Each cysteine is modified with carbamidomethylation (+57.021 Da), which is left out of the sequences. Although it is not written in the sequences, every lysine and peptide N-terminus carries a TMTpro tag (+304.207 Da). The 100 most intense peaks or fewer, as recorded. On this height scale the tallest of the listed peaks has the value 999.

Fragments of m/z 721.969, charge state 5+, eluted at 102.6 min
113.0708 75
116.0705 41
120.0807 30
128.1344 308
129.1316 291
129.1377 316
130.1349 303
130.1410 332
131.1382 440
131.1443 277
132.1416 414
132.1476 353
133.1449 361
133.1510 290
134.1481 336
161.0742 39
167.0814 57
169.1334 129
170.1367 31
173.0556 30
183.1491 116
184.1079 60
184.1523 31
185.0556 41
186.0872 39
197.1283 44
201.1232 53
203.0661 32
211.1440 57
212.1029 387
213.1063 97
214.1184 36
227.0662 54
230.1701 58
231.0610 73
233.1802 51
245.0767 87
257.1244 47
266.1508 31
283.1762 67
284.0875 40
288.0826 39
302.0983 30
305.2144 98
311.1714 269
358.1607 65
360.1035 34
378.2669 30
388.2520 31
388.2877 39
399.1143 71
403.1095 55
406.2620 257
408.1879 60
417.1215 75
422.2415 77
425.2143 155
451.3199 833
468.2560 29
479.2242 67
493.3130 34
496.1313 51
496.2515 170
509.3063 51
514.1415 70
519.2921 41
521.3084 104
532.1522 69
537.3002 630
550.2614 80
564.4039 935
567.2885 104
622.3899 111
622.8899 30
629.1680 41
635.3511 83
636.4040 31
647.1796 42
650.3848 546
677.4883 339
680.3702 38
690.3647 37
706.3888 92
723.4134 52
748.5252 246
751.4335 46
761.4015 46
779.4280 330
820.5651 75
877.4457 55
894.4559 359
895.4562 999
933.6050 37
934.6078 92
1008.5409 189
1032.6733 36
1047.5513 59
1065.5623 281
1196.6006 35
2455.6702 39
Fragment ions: 451.3199: y1 +K, 564.4039: y2 +L, 677.4883: y3 +I, 748.5252: y4 +A, 933.6050: y6 +NA, 1032.6733: y7 +V, 622.3899: y9^2 +PN, 406.2620: b1 +T, 537.3002: b2 +M, 650.3848: b3 +L, 779.4280: b4 +E, 894.4559: b5 +D, 519.2921: b2-H2O, 378.2669: a1, 509.3063: a2, 751.4335: a4, 169.1334: internal-PV-CO, 173.0556: internal-GD, 183.1491: internal-PL-CO, 184.1079: internal-PN-CO, 186.0872: internal-NA, 197.1283: internal-PV, 203.0661: internal-DD-CO, 211.1440: internal-PL, 212.1029: internal-PN, 214.1184: internal-NV, 227.0662: internal-ED-H2O, 231.0610: internal-DD, 245.0767: internal-ED, 257.1244: internal-NAA, 284.0875: internal-DEG-H2O, 288.0826: internal-GDD, 302.0983: internal-DEG, 311.1714: internal-PNV, 358.1607: internal-LED, 360.1035: internal-DDE, 403.1095: internal-GDDD, 422.2415: internal-PLPN, 425.2143: internal-PNVN, 496.2515: internal-PNVNA, 521.3084: internal-PLPNV, 567.2885: internal-PNVNAA, 635.3511: internal-PLPNVN, 305.2144: whole tag, 128.1344: reporter ion, 129.1316: reporter ion, 129.1377: reporter ion, 130.1349: reporter ion, 130.1410: reporter ion, 131.1382: reporter ion, 131.1443: reporter ion, 132.1416: reporter ion, 132.1476: reporter ion, 133.1449: reporter ion, 133.1510: reporter ion, 134.1481: reporter ion, 170.1367: internal-PV-CO+i, 184.1523: internal-PL-CO+i, 213.1063: internal-PN+i, 622.8899: y9^2+i
Interpretation: TMLEDLGMDDEGDDDPVPLPNVNAAILK
ID confidence: 90%
Chemical formula: C143[13C]14H255N33[15N]4O54S2

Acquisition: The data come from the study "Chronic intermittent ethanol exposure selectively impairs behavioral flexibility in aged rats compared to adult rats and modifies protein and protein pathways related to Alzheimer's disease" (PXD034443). Biological source: Rattus norvegicus. Experimental condition: material: hippocampus; time: aged (70 weeks old at start); tmt mix: ethanol gavage and water gavage rats; fraction: 20. The digestion used trypsin. Tandem mass spectra were obtained on Q Exactive HF.